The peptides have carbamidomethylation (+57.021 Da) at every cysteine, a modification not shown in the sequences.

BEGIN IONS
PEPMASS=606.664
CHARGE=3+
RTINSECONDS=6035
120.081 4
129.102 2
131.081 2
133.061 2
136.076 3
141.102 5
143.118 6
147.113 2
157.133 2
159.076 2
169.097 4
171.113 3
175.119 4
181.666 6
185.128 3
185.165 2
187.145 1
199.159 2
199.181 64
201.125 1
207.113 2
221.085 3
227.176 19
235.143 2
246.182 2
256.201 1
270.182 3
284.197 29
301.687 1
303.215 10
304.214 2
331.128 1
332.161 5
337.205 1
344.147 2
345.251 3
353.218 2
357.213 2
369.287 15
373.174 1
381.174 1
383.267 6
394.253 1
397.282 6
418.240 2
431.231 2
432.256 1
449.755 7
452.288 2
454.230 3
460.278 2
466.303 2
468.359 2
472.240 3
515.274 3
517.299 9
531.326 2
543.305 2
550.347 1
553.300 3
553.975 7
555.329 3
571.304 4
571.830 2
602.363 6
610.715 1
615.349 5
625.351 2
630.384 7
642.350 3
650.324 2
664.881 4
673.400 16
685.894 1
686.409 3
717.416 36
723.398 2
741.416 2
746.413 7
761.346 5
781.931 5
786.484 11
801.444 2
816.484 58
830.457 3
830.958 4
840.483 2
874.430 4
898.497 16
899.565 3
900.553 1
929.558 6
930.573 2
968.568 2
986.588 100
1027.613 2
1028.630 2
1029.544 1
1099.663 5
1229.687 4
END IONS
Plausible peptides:
1. ASPAYVSDQLLAALDKR: highly likely
Formula: C80H132N22O26
Calculated mass: 1816.9683 Da
Backbone bonds with an ion: 14 of 16
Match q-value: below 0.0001
Order taken from the database: A1-S2, D8-Q9
Peak annotations:
673.400 y6
786.484 y7
303.215 y2
553.975 y15 3+
746.413 y13 2+
602.363 y5
615.349 y11 2+
781.931 y14 2+
175.119 y1
664.881 y12 2+
1229.687 y11
830.958 y15 2+ isotope
899.565 y8
136.076 imm(Y)
830.457 y15 2+
131.081 a2
418.240 y3
531.326 y4
571.830 y10 2+
159.076 b2
337.205 y6 2+
301.687 y5 2+
Likely also present: LIGIVSIGDVVK (2+, m/z 606.88): y1 147.113, b2 227.176, y2 246.182, b3 284.197, y3 345.251, b4 397.282, y4 460.278, y5 517.299, y6 630.384, y7 717.416, y8 816.484, y10 986.588

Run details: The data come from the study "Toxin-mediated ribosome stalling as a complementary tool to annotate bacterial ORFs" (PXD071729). Taxonomy: Mycobacterium tuberculosis H37Rv. Digest: trypsin. Recorded on Orbitrap Eclipse.